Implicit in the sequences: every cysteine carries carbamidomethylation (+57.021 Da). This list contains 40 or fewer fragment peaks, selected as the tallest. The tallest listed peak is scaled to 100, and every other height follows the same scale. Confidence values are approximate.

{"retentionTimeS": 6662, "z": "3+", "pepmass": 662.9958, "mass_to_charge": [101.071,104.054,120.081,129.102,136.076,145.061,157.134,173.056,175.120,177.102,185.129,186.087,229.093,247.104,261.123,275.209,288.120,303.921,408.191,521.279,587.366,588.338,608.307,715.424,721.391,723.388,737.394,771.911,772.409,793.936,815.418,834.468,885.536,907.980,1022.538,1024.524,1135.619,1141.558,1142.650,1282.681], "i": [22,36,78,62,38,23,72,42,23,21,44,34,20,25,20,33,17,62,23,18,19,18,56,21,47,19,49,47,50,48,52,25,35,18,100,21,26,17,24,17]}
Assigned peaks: 275.209 [y2 +KK] | 521.279 [y4 +MD] | 608.307 [y5 +S] | 721.391 [y6 +I] | 834.468 [y7 +L] | 1022.538 [y9 +GM] | 1135.619 [y10 +I] | 1282.681 [y11 +F] | 723.388 [y12 2+ +Y] | 771.911 [y13 2+ +P] | 815.418 [y14 2+ +S] | 907.980 [y16 2+ +GQ] | 173.056 [b2 +N(deam)G] | 129.102 [y1-H2O] | 145.061 [a2] | 186.087 [internal-GQ] | 261.123 [internal-PY] | 408.191 [internal-PYF] | 101.071 [immonium Q] | 104.054 [immonium M] | 120.081 [immonium F] | 136.076 [immonium Y] | 772.409 [y13 2+ 13C]
Proposed peptide: N(deam)GGQSPYFIGMLISMDKK (prob. 85%); else other (prob. 15%)
Share of listed intensity explained: 62%
Cleavages seen: 12 of 17
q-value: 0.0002
Taxon: Mus musculus
Observed mass: 1985.966 Da

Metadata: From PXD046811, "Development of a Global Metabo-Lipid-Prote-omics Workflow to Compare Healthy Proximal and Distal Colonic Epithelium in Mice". The sample was obtained from Mus musculus. The enzyme used for digestion was trypsin. Instrument: Q Exactive HF-X, HCD.